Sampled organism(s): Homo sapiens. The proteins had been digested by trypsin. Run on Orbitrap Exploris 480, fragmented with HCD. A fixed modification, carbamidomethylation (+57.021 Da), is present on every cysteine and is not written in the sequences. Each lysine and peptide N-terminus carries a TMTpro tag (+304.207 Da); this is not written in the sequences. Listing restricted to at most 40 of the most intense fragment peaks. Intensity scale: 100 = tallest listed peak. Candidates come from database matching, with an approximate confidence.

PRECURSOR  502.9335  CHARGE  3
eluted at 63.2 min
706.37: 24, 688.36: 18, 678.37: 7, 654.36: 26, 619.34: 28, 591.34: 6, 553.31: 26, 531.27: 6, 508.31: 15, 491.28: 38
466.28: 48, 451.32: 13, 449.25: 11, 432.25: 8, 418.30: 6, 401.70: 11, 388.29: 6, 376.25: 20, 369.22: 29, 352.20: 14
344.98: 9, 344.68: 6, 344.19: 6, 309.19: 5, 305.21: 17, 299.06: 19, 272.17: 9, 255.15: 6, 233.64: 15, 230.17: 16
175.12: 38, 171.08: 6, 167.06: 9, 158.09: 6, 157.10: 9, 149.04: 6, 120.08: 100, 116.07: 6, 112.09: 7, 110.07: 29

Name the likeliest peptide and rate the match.
ADQSFTSPPPR
Estimated probability: 0.99

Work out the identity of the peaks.
120.08 is imm F | 466.28 is y4+ | 491.28 is b2+ | 175.12 is y1+ | 369.22 is y3+ | 619.34 is b3+ | 654.36 is y6+ | 553.31 is y5+ | 706.37 is b4+ | 376.25 is b1+ | 688.36 is b4-H2O+ | 305.21 is tag ion | 233.64 is y4++ | 352.20 is y3-NH3+ | 449.25 is y4-NH3+ | 272.17 is y2+ | 112.09 is imm R-NH3 | 678.37 is a4+ | 158.09 is y1-NH3+ | 591.34 is a3+ | 255.15 is y2-NH3+